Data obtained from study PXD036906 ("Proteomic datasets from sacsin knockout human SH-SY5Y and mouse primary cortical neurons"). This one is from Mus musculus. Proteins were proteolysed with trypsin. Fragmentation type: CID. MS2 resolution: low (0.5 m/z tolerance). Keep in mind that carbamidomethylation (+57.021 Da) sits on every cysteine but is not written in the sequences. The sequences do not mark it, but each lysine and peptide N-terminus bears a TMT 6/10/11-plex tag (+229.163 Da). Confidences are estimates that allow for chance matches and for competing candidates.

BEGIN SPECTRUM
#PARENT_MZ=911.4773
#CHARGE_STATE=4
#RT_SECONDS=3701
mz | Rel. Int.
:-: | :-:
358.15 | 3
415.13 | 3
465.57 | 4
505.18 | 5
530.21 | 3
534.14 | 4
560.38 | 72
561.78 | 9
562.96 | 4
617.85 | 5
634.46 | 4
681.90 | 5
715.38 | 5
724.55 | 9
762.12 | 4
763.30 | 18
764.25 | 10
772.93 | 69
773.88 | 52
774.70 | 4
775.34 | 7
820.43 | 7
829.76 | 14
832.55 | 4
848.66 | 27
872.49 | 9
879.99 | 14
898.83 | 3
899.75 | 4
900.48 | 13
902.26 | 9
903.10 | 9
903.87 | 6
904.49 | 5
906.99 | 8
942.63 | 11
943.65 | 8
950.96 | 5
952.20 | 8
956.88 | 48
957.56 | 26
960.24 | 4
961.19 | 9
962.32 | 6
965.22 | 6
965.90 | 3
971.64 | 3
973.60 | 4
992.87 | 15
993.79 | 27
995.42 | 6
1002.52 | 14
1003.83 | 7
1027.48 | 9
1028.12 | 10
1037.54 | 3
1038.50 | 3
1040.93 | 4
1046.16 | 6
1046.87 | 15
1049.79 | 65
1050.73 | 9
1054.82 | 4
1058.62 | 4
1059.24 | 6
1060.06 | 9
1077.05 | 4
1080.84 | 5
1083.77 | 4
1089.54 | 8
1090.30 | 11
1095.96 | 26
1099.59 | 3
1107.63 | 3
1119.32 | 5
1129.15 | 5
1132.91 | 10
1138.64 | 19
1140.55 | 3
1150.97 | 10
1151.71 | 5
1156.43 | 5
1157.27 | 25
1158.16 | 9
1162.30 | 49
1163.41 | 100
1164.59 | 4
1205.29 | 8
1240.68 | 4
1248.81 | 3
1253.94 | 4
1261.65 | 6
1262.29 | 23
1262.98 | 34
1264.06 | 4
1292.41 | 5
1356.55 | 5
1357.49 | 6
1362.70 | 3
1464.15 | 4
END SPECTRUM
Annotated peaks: 505.18 = y2, 634.46 = y3, 560.38 = y5^2, 1362.70 = y7, 848.66 = y10^2, 942.63 = y12^2, 992.87 = y13^2, 1049.79 = y14^2, 1150.97 = y16^2, 1248.81 = y18^2, 1292.41 = y19^2, 956.88 = y21^3, 1095.96 = y25^3, 358.15 = b1, 415.13 = b2, 772.93 = b12^2, 829.76 = b13^2, 879.99 = b14^2, 1002.52 = b17^2, 1059.24 = b18^2, 1140.55 = b19^2, 1262.29 = b21^2, 961.19 = b22^3, 1046.87 = b24^3, 906.99 = precursor-H2O^4
Top candidate: QGFPDRESPVSDLTSTGLYQDKQEEK picked at isotope +1
Chance of being right: 0.90
Bond coverage: 17 of 25 | Protein: Microtubule-associated protein 1B (Map1b, P14873) | Residues: 1431-1456 | Species: Mus musculus | Observed mass: 3641.880 Da (M+1 peak) | Stretches of unproven order: F3-D5, R6-E7, P9-V10, S11-D12, S15-T16, Q20-D21, E25-K26